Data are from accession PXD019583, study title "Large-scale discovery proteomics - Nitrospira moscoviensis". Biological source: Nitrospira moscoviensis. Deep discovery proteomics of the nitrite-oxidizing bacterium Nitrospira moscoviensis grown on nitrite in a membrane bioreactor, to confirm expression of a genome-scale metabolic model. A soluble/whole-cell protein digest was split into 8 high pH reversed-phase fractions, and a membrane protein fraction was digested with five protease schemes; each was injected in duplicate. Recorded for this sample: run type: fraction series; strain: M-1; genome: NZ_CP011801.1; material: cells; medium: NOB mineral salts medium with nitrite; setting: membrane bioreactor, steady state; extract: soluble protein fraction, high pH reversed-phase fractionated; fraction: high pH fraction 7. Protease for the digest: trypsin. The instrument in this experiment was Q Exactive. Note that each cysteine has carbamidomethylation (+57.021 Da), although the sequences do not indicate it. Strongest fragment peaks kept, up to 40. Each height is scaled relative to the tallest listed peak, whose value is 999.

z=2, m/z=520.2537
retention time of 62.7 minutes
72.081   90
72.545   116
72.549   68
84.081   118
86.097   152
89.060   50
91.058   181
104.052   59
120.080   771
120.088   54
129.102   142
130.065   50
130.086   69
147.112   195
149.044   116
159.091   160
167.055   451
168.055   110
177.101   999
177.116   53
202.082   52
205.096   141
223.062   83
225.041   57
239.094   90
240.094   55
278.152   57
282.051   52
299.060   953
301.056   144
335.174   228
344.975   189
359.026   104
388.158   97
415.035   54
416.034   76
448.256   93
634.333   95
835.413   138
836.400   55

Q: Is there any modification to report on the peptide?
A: No, none to report.

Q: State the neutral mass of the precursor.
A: Taking the proton mass 1.00728 off the m/z and then multiplying by 2 gives 1038.493 Da.

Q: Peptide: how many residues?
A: Peptide length = 9 residues.

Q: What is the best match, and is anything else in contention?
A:
1. GFSNWIGMK (0.99)

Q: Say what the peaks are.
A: y1 at 147.11, y2 at 278.15, y3 at 335.17, y4 at 448.26, y5 at 634.33, y7 at 835.41, b2 at 205.10, y1-H2O at 129.10, y1-NH3 at 130.09, b4-H2O at 388.16, a2 at 177.10, int(SN) at 202.08, immonium K-NH3 at 84.08, immonium L/I at 86.10, immonium M at 104.05, immonium F at 120.08, immonium W at 159.09

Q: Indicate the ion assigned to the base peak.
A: m/z 177.101 represents a2, namely the first 2 residues (GF), charge 1+, minus CO.

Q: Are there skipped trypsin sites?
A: None were missed.

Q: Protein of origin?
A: EfeO-type cupredoxin-like domain-containing protein (NITMOv2_4116, A0A0K2GHR1), residues 79 to 87.